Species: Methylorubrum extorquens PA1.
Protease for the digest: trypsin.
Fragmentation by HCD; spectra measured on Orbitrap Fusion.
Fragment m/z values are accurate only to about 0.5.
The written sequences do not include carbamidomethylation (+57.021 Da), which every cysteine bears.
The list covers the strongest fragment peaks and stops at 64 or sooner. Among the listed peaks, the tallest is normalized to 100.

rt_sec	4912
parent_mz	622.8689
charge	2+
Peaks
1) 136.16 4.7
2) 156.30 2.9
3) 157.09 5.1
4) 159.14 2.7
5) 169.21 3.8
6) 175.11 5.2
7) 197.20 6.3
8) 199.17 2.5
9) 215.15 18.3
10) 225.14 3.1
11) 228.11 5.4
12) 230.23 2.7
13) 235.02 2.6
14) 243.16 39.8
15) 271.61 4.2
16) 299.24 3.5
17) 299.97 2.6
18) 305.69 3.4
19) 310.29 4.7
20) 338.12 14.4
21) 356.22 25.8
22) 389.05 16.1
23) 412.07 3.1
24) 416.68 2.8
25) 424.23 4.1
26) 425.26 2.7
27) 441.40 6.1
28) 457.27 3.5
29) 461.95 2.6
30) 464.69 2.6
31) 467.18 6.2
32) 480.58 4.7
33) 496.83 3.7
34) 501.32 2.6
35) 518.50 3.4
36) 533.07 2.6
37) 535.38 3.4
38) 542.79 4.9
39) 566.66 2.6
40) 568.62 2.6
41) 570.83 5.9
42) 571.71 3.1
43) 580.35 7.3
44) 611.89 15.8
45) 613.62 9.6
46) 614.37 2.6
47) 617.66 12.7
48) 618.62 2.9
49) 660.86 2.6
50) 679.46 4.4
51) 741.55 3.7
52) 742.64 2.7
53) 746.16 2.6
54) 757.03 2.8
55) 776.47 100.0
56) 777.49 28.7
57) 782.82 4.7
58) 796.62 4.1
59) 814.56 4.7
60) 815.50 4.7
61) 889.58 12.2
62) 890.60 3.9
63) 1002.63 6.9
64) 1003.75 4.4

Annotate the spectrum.
* 175.11 = y1
* 467.18 = y3
* 580.35 = y4
* 679.46 = y5
* 776.47 = y6
* 389.05 = y6^2+
* 889.58 = y7
* 1002.63 = y8
* 243.16 = b2
* 356.22 = b3
* 157.09 = y1-H2O
* 225.14 = b2-H2O
* 338.12 = b3-H2O
* 215.15 = a2
* 441.40 = a4
* 613.62 = precursor-H2O^2+
* 136.16 = immonium Y
* 777.49 = y6 13C
* 890.60 = y7 13C
* 1003.75 = y8 13C

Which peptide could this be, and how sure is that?
ELLLPVIYER
Estimated probability: 99%